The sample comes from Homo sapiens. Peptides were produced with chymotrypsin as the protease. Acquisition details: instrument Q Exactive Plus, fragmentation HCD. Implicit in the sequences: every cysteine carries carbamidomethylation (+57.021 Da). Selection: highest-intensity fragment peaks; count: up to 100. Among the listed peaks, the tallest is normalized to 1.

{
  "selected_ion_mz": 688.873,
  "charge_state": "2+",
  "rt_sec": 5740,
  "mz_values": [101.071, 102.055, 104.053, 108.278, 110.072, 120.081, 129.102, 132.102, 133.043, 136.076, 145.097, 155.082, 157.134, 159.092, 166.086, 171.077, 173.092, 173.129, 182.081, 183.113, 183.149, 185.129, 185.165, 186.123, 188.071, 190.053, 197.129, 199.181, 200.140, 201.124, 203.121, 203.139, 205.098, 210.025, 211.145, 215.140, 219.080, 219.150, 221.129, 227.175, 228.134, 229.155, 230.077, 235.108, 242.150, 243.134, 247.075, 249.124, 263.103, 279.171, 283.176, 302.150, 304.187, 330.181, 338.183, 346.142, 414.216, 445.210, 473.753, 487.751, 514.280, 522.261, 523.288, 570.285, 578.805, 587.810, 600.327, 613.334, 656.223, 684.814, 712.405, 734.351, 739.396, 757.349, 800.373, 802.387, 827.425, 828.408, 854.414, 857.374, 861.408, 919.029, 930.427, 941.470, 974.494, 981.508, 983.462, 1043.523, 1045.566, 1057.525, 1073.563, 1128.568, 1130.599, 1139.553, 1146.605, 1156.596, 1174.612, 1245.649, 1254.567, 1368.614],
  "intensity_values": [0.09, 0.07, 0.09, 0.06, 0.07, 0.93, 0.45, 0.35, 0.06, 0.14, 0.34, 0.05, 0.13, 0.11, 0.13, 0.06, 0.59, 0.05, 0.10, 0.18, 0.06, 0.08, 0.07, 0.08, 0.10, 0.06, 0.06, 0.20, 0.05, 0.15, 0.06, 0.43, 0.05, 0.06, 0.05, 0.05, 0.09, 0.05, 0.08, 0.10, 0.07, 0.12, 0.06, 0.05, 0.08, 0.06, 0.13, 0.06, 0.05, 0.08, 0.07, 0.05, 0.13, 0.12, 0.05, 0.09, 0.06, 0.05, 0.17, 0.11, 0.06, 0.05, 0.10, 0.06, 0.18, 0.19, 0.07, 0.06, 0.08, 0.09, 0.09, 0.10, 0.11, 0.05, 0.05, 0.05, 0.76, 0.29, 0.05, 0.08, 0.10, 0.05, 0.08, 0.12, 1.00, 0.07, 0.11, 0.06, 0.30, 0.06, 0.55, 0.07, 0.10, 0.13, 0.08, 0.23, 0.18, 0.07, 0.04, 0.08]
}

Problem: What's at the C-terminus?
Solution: Leucine or isoleucine (L/I).

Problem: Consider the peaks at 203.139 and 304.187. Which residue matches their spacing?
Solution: The gap amounts to 101.048; the matching residue is threonine (T) at residue mass 101.048.

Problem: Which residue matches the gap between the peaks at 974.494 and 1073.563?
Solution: Measured gap 99.069 versus residue mass 99.068: a match to valine (V).

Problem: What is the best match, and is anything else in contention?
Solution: LLDRDVDFVTAL
Estimated confidence: 99%
Next best: n/a

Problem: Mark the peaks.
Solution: 974.494 -> b8; 120.081 -> Imm-F; 827.425 -> b7; 173.092 -> TA internal; 1073.563 -> b9; 203.139 -> y2; 132.102 -> y1; 145.097 -> TA-CO internal; 1045.566 -> a9; 1156.596 -> b10-H2O; 199.181 -> a2; 587.810 -> b10++; 1174.612 -> b10; 578.805 -> b10-H2O++; 183.113 -> VT-H2O internal; 201.124 -> VT internal; 304.187 -> y3; 487.751 -> b8++; 227.175 -> b2; 712.405 -> b6; 185.129 -> y2-H2O; 1245.649 -> b11; 414.216 -> b7++; 613.334 -> b5; 173.129 -> VT-CO internal; 235.108 -> DF-CO internal; 155.082 -> TA-H2O internal; 263.103 -> DF internal

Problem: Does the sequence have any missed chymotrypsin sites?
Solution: Missed sites: 3, after L1, L2 and F8.

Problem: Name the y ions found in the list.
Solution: y1, y2 and y3.